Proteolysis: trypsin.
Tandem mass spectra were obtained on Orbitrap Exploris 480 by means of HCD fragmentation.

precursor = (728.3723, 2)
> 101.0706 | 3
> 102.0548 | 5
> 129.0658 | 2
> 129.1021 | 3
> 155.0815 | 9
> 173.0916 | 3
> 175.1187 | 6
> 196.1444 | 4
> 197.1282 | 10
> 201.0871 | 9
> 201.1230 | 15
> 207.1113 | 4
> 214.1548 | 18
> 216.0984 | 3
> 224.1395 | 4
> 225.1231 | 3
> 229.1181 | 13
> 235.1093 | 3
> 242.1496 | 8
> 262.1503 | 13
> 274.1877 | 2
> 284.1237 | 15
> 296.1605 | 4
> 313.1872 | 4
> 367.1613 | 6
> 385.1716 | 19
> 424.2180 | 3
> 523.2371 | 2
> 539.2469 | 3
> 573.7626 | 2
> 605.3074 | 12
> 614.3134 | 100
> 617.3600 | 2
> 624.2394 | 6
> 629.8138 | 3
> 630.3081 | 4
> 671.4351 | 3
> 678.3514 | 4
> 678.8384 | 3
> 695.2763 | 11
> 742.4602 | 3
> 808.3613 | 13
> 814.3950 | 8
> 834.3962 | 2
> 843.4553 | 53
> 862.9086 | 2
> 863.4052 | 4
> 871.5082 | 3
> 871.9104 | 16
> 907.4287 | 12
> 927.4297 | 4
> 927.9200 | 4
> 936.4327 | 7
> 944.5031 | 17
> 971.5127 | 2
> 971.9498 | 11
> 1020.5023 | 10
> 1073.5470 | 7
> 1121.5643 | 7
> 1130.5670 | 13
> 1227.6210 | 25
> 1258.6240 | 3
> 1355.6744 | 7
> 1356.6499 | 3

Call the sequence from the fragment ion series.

With m/z 728.3723 and charge 2+, the precursor has a neutral mass of 1454.730 Da.

y series, C-terminal residue first, counted from water plus a proton (19.018):
y1 175.1187: +156.1009 = R
y2 274.1877: +99.0690 = V
y 617.3600: +343.1723 = residues left unassigned
y 843.4553: +226.0953 = a mass that would fit E + P
y 944.5031: +101.0478 = T
y 1073.5470: +129.0439 = E
y 1130.5670: +57.0200 = G
y 1227.6210: +97.0540 = P
y 1356.6499: +129.0289 = E
End of the y ladder to MH+: 99.09 = V

Reading, N- to C-terminus: VEPGET<gap 226.0953><gap 343.1723>VR (unresolved stretches are given as masses).

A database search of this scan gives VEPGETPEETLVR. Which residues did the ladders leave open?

226.0953: PE, 226.095 by calculation
343.1723: ETL, 343.174 by calculation
Calculated mass 1454.725 Da; observed 1454.730 Da.

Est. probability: 99%
Annotated peaks:
- y(1), 175.1187
- y(2), 274.1877
- y(5), 617.3600
- y(7), 843.4553
- y(8), 944.5031
- y(9), 1073.5470
- y(10), 1130.5670
- y(11), 1227.6210
- y(11)++, 614.3134
- y(12), 1356.6499
- y(12)++, 678.8384
- b(2), 229.1181
- y(11)-H2O++, 605.3074
- a(2), 201.1230
- int. PG, 155.0815
- int. EPG, 284.1237
- int. PGET, 385.1716
- immonium E, 102.0548